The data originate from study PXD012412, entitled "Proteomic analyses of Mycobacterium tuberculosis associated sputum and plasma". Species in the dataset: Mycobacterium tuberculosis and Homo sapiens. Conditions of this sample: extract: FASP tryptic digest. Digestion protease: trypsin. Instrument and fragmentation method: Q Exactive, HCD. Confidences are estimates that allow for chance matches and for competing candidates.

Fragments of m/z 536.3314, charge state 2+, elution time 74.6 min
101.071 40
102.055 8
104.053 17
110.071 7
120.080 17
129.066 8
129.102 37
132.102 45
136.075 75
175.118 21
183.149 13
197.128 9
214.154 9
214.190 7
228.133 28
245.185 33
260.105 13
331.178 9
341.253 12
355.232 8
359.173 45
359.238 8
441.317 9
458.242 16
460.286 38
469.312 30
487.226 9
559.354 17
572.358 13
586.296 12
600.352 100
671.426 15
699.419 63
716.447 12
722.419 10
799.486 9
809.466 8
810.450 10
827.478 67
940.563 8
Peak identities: y1 at 132.102, y2 at 245.185, b3 at 341.253, b5 at 469.312, b6 at 600.352, b7 at 699.419, b8 at 827.478, b9 at 940.563, y3-18 at 355.232, b8-18 at 809.466, b8-17 at 810.450, a2 at 214.190, a5 at 441.317, a6 at 572.358, a7 at 671.426, a8 at 799.486, internal GA at 129.066, internal VQ at 228.133, internal GAM at 260.105, internal MVQ at 359.173, immonium Q at 101.071, immonium M at 104.053
Proposed sequence: KIVGAMVQII (prob. 0.99)
Mods: none
Elemental formula: C49H90N12O12S
Monoisotopic mass: 1070.6522 Da
Precursor mass error: -3.7 ppm
Explained intensity: 64%
Cleavages seen: 6 of 9
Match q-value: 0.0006
Species: Homo sapiens
Precursor neutral mass: 1070.648 Da